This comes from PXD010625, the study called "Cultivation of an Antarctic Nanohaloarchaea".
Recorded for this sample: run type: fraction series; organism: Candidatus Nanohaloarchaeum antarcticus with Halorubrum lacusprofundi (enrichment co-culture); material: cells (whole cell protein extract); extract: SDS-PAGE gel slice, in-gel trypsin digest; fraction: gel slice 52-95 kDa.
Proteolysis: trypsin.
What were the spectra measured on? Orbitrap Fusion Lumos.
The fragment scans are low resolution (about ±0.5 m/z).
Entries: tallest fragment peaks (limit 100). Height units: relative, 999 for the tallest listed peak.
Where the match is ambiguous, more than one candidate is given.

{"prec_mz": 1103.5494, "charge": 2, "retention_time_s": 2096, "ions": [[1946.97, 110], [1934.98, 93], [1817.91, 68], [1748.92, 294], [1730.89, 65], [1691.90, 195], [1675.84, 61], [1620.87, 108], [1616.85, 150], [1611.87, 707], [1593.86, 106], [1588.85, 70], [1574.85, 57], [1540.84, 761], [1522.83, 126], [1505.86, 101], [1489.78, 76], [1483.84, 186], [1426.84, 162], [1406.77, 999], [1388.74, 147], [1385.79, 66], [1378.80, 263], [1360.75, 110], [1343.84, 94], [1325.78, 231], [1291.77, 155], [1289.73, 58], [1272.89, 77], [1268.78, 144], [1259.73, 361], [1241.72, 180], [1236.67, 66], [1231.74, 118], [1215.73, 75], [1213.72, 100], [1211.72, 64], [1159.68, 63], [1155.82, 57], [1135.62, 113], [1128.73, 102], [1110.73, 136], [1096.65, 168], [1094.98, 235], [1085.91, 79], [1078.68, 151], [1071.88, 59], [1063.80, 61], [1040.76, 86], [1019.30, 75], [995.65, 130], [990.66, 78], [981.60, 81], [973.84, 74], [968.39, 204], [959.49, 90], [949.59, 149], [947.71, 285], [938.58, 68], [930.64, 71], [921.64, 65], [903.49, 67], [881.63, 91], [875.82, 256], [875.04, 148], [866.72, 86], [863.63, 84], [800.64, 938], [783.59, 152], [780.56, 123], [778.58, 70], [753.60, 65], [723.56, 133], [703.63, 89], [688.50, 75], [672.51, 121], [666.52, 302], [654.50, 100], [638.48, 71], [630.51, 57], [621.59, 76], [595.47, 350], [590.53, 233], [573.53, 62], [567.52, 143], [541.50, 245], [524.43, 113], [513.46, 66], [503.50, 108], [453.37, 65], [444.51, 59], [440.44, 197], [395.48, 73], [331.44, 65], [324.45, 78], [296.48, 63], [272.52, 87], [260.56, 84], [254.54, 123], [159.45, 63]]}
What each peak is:
503.50	y4
590.53	y5
703.63	y6
800.64	y7
947.71	y8
1110.73	y9
1211.72	y10
1268.78	y11
1325.78	y12
1426.84	y13
1483.84	y14
1540.84	y15
1611.87	y16
1748.92	y17
875.04	y17²⁺
1934.98	y18
968.39	y18²⁺
595.47	b4
666.52	b5
723.56	b6
780.56	b7
881.63	b8
938.58	b9
995.65	b10
1096.65	b11
1259.73	b12
630.51	b12²⁺
1406.77	b13
1616.85	b15
1817.91	b17
1946.97	b18
573.53	y5-NH3
783.59	y7-NH3
930.64	y8-NH3
654.50	y12-H2O²⁺
1522.83	y15-H2O
1593.86	y16-H2O
1730.89	y17-H2O
440.44	b3-H2O
863.63	b8-H2O
1078.68	b11-H2O
1241.72	b12-H2O
1388.74	b13-H2O
567.52	a4
638.48	a5
1231.74	a12
1378.80	a13
1588.85	a15
1675.84	a16
1094.98	parent-H2O²⁺
Potential peptides:
1. (+57.02)-LTWHAGGTGGTYFPLSNEIK | moderate
Neutral mass: 2205.084 Da